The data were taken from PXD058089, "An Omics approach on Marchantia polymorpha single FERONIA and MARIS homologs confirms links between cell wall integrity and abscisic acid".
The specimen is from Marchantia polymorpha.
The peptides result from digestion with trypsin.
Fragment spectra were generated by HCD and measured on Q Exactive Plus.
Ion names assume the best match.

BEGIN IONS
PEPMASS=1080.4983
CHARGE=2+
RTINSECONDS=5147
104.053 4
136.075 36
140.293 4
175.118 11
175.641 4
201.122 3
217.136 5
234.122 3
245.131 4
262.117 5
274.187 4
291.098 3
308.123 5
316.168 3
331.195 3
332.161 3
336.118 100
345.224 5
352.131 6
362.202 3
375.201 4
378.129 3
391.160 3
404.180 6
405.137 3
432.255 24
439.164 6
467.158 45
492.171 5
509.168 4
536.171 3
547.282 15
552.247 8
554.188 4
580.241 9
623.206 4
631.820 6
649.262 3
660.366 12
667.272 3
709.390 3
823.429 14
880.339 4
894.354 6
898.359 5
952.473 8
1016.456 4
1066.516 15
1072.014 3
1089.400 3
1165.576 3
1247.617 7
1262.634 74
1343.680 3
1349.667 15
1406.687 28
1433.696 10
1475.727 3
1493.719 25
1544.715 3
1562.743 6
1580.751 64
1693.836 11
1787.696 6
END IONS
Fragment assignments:
104.053 imm. M
136.075 imm. Y
175.118 y1
201.122 IS internal
217.136 MI-CO internal
245.131 MI internal
274.187 y2
308.123 a3
332.161 MIS internal
336.118 b3
345.224 y3
352.131 GYM internal
432.255 y4
439.164 a4
467.158 b4
547.282 y5
552.247 a5
580.241 b5
631.820 y11++
649.262 b6-H2O
660.366 y6
667.272 b6
823.429 y7
898.359 b9
952.473 y8
1066.516 y9
1165.576 y10
1262.634 y11
1349.667 y12
1406.687 y13
1493.719 y14
1562.743 y15-H2O
1580.751 y15
1693.836 y16
Best hit: DGYMISSGSPVNEYIDSAVR (prob. 0.99)
Elemental formula: C92H142N24O34S; Theoretical neutral mass: 2158.9841 Da; Error: -0.9 ppm; Explained intensity: 83%; Backbone bonds with an ion: 17 of 19; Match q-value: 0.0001; Residues whose order the peaks leave open: D1-Y3